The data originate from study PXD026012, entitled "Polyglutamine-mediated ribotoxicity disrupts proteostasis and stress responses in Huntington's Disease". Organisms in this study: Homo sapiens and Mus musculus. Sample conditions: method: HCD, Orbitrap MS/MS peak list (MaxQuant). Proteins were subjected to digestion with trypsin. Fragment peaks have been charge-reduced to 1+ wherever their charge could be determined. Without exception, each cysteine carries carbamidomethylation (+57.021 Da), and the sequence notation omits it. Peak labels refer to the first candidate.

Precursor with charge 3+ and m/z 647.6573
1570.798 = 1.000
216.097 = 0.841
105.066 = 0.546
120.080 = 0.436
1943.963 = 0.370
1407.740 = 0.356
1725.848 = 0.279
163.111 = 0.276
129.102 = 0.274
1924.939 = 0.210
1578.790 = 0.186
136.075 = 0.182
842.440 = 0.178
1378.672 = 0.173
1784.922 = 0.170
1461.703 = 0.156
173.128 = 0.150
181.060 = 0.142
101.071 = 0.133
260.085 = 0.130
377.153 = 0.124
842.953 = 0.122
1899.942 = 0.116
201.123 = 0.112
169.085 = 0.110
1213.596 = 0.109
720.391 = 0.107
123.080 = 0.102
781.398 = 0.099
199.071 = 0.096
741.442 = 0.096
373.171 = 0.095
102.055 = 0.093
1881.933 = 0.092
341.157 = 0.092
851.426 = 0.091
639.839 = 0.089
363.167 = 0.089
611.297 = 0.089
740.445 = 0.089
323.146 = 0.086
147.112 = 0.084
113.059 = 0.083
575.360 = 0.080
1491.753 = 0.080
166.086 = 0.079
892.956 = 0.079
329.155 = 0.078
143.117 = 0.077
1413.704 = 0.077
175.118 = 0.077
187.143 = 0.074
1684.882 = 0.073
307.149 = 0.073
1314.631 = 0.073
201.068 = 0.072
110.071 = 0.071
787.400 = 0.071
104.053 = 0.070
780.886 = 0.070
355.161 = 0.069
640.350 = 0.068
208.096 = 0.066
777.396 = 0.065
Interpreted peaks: -
Top hit: none found
Observed mass: 1939.950 Da